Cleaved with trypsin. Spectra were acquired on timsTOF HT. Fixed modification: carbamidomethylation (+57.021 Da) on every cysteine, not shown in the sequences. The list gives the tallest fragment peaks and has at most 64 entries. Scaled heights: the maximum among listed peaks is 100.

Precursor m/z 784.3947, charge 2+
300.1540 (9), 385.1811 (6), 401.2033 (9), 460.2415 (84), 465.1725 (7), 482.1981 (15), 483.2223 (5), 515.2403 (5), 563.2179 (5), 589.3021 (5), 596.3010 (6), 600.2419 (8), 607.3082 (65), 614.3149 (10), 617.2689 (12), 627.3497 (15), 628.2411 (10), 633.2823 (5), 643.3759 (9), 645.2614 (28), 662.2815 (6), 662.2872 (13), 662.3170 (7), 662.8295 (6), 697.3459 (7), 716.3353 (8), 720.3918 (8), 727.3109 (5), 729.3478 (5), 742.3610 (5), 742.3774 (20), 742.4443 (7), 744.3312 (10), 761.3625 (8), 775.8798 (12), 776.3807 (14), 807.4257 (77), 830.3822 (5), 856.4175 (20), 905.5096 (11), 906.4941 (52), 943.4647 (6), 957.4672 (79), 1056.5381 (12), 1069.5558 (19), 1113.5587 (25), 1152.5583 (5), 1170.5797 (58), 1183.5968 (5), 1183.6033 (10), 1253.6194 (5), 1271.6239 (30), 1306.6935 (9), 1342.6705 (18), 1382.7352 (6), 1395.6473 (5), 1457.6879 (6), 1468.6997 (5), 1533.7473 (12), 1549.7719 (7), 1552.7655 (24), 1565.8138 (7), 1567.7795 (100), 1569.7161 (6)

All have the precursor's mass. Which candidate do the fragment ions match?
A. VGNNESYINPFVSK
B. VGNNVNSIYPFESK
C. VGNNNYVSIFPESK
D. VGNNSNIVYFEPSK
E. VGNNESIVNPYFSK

The answer is C, VGNNNYVSIFPESK. The b and y ions that match come to 3 for A, 4 for B, 11 for C, 5 for D and 3 for E.

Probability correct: 99%
Marked peaks: 385.18 [b4]; 460.24 [y4]; 482.20 [b5-NH3]; 589.30 [y5-H2O]; 607.31 [y5]; 645.26 [b6-NH3]; 662.29 [b6]; 697.35 [y12-H2O^2]; 720.39 [y6]; 744.33 [b7-NH3]; 761.36 [b7]; 775.88 [p-NH3^2]; 776.38 [p-NH3^2 13C]; 807.43 [y7]; 830.38 [b8-H2O]; 906.49 [y8]; 943.46 [b9-H2O]; 1069.56 [y9]; 1183.60 [y10]; 1468.70 [y13]; 1567.78 [p]